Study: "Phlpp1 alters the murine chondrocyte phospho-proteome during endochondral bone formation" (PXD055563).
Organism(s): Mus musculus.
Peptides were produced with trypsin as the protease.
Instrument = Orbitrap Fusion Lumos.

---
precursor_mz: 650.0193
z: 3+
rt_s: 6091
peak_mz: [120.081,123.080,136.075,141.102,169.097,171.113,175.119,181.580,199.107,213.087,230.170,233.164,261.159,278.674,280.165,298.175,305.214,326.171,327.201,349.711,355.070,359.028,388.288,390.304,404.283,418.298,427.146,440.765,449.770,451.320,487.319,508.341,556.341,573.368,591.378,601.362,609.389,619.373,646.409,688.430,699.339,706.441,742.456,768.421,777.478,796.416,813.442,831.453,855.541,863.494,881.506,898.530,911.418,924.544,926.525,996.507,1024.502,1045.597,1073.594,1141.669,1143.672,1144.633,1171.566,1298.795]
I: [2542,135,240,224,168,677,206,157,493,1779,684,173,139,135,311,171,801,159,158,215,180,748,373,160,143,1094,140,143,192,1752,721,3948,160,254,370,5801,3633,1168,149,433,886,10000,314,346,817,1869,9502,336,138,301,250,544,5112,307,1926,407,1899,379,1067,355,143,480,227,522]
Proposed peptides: {"(tmtpro)-LS(ph)NPDIFAPTGK(tmtpro)": "secure"}
Mass error: -0.2 ppm; Bonds covered: 9 of 11; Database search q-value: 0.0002; Neutral mass: 1947.036 Da
Annotated peaks: F immonium 120.081, int. AP-CO 141.102, int. AP 169.097, int. PT-CO 171.113, int. PT 199.107, int. PD 213.087, int. IF-CO 233.164, int. IF 261.159, intact tag 305.214, int. PDI 326.171, a1 390.304, b1 418.298, y1 451.320, b2-H3PO4 487.319, y2 508.341, y3-H2O 591.378, b3-H3PO4 601.362, y3 609.389, y4-H2O 688.430, b3 699.339, y4 706.441, y5 777.478, b5-H3PO4 813.442, b5 911.418, y6 924.544, b6-H3PO4 926.525, a6 996.507, b6 1024.502, b7-H3PO4 1073.594, b8-H3PO4 1144.633, b7 1171.566